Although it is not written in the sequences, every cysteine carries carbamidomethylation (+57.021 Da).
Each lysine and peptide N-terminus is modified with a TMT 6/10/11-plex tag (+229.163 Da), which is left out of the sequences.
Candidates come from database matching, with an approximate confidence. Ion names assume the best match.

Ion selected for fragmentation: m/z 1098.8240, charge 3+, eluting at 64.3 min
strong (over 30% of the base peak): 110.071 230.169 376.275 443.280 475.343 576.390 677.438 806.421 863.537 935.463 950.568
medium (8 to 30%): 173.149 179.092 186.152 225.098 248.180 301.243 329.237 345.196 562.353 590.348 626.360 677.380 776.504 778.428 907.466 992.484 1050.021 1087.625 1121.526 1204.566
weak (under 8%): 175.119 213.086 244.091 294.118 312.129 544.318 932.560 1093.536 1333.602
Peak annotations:
y1 +K: 376.275
y2 +V: 475.343
y3 +T: 576.390
y4 +T: 677.438
y5 +V: 776.504
y6 +S: 863.537
y7 +S: 950.568
y8 +H: 1087.625
y8++: 544.318
b1 +V: 329.237
b2 +N: 443.280
b3 +F: 590.348
b4 +S: 677.380
b5 +E: 806.421
b6 +E: 935.463
b7 +G: 992.484
b8 +E: 1121.526
y7-H2O: 932.560
b9-H3PO4: 1204.566
b10-H3PO4: 1333.602
a1: 301.243
a3: 562.353
a5: 778.428
a6: 907.466
a8: 1093.536
int. SH: 225.098
int. DQ: 244.091
int. SSH-H2O: 294.118
int. SSH: 312.129
imm. H: 110.071
whole tag: 230.169
Peptide matches:
* VNFSEEGET(ph)EEDDQDSSHSSVTTVK | possible, 45%
* VNFSEEGETEEDDQDS(ph)SHSSVTTVK | unlikely, 35%
* VNFSEEGETEEDDQDSS(ph)HSSVTTVK | unlikely, 15%
Same sequence; the site is what is uncertain.
Protein match: Torsin-1A-interacting protein 1 (TOR1AIP1, Q5JTV8)
Position in protein: 212-236

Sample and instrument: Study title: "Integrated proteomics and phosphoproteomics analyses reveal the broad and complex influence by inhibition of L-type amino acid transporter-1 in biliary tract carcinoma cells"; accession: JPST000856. Source organism: Homo sapiens. Sample details: strain: HuCCT1; material: biliary tract cancer cells; extract: IMAC phosphopeptide enrichment. Cleaved with trypsin. Mass spectrometer used: Q Exactive.